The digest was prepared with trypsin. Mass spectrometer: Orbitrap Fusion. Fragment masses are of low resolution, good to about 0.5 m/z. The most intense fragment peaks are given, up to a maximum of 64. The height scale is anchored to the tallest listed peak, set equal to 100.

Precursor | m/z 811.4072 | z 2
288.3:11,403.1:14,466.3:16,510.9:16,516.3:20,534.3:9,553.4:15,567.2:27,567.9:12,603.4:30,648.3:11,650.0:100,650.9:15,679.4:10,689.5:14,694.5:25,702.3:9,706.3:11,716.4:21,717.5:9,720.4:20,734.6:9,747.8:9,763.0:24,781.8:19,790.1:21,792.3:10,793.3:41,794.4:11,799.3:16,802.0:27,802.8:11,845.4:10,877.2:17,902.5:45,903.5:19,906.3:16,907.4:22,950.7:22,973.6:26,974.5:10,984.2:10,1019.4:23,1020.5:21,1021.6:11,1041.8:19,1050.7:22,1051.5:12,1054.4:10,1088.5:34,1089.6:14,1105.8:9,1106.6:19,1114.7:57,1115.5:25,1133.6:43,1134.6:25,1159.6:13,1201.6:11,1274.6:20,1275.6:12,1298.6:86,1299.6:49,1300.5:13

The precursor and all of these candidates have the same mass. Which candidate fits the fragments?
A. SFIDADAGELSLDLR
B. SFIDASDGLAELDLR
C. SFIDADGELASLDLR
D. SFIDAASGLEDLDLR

Answer: A
For the b and y ions, the match counts are 17 for A, 12 for B, 13 for C and 9 for D.

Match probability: 99%
Ions assigned: 902.5: y8; 1088.5: y10; 603.4: y5; 973.6: y9; 694.5: y13^2; 1019.4: b10; 716.4: y6; 720.4: b7; 516.3: y4 or b5-H2O; 1274.6: y12; 1106.6: b11; 903.5: y8 13C; 906.3: b9; 1089.6: y10 13C; 403.1: y3; 1159.6: y11; 1275.6: y12 13C; 288.3: y2; 1201.6: b12-H2O; 974.5: y9 13C; 845.4: y7; 702.3: b7-H2O; 534.3: b5; 717.5: y6 13C